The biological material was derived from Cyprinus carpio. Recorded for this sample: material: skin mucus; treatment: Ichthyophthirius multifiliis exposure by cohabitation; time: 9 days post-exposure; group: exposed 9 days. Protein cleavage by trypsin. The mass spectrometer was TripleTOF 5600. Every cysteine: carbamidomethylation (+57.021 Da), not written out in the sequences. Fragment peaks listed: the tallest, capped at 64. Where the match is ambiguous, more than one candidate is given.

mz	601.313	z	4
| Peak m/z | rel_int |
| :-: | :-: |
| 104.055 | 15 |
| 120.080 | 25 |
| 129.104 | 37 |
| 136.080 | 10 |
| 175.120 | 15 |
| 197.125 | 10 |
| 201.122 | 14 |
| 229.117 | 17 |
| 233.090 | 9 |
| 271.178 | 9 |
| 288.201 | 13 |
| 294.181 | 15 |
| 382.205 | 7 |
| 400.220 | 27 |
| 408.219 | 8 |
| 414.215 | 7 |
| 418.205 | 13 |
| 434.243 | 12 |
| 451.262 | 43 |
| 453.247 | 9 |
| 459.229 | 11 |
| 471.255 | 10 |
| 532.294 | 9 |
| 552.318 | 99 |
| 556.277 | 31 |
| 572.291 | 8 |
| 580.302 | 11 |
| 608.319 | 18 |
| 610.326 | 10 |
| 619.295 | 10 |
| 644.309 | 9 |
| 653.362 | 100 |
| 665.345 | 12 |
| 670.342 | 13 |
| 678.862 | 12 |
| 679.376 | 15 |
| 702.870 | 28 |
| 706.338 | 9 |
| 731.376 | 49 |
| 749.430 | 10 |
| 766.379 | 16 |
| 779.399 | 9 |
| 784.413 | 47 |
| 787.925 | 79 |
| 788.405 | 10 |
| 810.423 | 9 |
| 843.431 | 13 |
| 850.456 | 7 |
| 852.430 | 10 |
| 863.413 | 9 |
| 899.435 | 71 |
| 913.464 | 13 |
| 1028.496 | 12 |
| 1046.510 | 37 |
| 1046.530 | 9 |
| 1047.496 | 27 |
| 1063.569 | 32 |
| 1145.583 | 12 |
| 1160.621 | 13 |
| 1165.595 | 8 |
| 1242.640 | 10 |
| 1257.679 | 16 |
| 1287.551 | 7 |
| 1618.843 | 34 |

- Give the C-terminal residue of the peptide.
  R, arginine.

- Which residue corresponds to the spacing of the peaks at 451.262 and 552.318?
  The residue mass of threonine (T) is 101.048, which matches the gap of 101.056.

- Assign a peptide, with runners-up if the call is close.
  GVKDAHGGKVNPPVFDMTTYLR - 0.99

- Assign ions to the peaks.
    104.055 imm M
  120.080 imm F
  129.104 a2+
  175.120 y1+
  271.178 y2-NH3+
  288.201 y2+
  294.181 int. PPV
  382.205 b4-H2O+
  400.220 b4+
  434.243 y3-NH3+
  451.262 y3+
  453.247 b5-H2O+
  459.229 int. PVFD
  471.255 b5+
  532.294 b11++
  552.318 y4+
  556.277 int. PPVFD
  572.291 b12-NH3++
  608.319 b6+
  653.362 y5+
  665.345 b7+
  670.342 y11++
  678.862 b14++
  766.379 y6-H2O+
  784.413 y6+
  850.456 b9+
  899.435 y7+
  1028.496 y8-H2O+
  1046.510 y8+
  1046.530 b11-NH3+
  1063.569 b11+
  1145.583 y9+
  1160.621 b12+
  1242.640 y10+
  1257.679 b13+
  1618.843 b16+